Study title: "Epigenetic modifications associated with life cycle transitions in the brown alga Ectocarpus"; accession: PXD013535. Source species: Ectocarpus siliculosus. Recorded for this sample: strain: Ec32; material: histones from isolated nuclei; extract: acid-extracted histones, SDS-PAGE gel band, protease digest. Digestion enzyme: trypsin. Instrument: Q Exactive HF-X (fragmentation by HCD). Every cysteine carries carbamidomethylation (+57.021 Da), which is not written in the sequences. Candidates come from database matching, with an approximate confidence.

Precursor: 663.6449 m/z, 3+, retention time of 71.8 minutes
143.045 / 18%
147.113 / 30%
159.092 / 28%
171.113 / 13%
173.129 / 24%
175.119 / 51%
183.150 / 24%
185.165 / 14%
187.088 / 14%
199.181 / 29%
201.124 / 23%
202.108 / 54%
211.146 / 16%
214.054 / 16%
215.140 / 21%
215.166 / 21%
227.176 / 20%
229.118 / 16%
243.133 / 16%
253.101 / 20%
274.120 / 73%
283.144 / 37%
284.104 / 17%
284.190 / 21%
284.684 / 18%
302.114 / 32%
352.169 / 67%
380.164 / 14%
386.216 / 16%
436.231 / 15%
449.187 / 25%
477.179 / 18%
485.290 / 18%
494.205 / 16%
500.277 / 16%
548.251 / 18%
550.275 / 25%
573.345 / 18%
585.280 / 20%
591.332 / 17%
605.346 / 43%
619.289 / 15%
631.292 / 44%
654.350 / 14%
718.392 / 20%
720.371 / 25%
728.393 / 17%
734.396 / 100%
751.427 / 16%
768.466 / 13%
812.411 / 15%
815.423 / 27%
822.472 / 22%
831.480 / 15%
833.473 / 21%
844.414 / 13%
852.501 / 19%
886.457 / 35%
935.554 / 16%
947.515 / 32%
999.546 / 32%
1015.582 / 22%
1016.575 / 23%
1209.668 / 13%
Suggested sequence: DWTM(+15.99)DDPILASHVM(+15.99)GLR (0.99)
Modifications: oxidation on M4 and oxidation on M14 | Molecular formula: C85H133N23O28S2 | Intensity explained: 31% | Bond coverage: 9 of 16 | Source protein: Dihydroorotate dehydrogenase (quinone), mitochondrial (Esi_0000_0145, D8LB11) | Location: 130-146 | Organism: Ectocarpus siliculosus | Neutral mass: 1987.913 Da | Stretches of unproven order: D1-W2, T3-M4, P7-I8, V13-L16
Marked peaks:
mz,ion
159.09,imm(W)
175.12,y1
274.12,a2
284.10,b2-H2O
302.11,b2
500.28,y9++
573.35,y11-CH4SO++
591.33,y5
605.35,y11++
654.35,y12-NH3++
720.37,y13++
728.39,y6
751.43,y7-CH4SO
812.41,y15-CH4SO++
815.42,y7
844.41,y15++
886.46,y8
999.55,y9